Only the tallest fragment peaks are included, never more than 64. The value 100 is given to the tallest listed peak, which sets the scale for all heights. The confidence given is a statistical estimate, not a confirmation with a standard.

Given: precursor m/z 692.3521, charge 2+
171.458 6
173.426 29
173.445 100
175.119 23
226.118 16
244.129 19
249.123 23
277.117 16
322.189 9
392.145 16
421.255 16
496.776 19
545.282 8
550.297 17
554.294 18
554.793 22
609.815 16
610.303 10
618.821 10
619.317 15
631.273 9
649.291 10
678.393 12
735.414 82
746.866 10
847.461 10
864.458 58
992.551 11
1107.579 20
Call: FEDKEGKEVFR, 0.99
Calculated monoisotopic mass: 1382.6830 Da | Cleavages seen: 10 of 10 | Organism: Clostridioides difficile | Residues the ladder does not order: none
What each peak is: y1+ = 175.119 | DK internal = 244.129 | a2+ = 249.123 | b2+ = 277.117 | y2+ = 322.189 | b3+ = 392.145 | y3+ = 421.255 | y8++ = 496.776 | y9-H2O++ = 545.282 | y4+ = 550.297 | y9++ = 554.294 | y9++ M+1 = 554.793 | y10-H2O++ = 609.815 | y10-NH3++ = 610.303 | y10++ = 618.821 | y10++ M+1 = 619.317 | b5-H2O+ = 631.273 | y5+ = 678.393 | y6+ = 735.414 | y7+ = 864.458 | y8+ = 992.551 | y9+ = 1107.579

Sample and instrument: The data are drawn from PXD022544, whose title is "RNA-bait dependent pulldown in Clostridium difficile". Sample from Clostridioides difficile 630. Conditions of this sample: strain: 630; material: cell lysate; extract: RNA-bait pull-down eluate (streptavidin beads). Proteins were digested with trypsin. Instrument and fragmentation method: Orbitrap Fusion, HCD.